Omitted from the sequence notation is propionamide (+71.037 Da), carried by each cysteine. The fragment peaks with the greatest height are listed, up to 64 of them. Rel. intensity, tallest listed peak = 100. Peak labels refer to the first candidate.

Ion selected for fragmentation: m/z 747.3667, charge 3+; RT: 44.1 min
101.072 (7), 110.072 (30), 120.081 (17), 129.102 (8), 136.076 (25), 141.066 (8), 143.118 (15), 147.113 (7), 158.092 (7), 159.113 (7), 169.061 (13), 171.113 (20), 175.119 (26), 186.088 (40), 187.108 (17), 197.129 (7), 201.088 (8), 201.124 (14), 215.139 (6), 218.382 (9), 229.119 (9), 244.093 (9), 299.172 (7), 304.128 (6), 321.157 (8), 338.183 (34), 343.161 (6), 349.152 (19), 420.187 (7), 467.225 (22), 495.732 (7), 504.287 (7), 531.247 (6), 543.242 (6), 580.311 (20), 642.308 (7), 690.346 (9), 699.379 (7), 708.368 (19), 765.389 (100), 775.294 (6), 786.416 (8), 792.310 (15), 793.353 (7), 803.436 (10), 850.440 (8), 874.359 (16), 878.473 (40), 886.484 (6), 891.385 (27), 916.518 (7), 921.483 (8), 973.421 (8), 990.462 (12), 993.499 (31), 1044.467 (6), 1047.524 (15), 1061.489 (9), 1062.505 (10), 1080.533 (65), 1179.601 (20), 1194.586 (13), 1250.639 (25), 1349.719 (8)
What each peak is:
  175.119 y1
  338.183 y2
  467.225 y3
  580.311 y4
  708.368 y5
  765.389 y6
  878.473 y7
  993.499 y8
  1080.533 y9
  1179.601 y10
  1250.639 y11
  1349.719 y12
  186.088 b2
  349.152 b3
  420.187 b4
  792.310 b7
  891.385 b8
  990.462 b9
  1061.489 b10
  169.061 b2-NH3
  775.294 b7-NH3
  874.359 b8-NH3
  973.421 b9-NH3
  1044.467 b10-NH3
  158.092 a2
  321.157 a3
  143.118 VA-CO internal
  159.113 VS-CO internal
  171.113 VA internal
  187.108 VS internal
  201.088 AE internal
  201.124 DL-CO internal
  229.119 DL internal
  244.093 DQ internal
  299.172 LGQ internal
  343.161 DQV internal
  101.072 Imm-Q
  136.076 Imm-Y
Possible sequences:
1) ANYAEDQVVAVSDLGQIEYR, probability 99%
Mods: none; Elemental formula: C97H150N26O35; Theoretical neutral mass: 2239.0757 Da; Neutral mass: 2239.078 Da

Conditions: Digestion: trypsin. Instrument used: Q Exactive.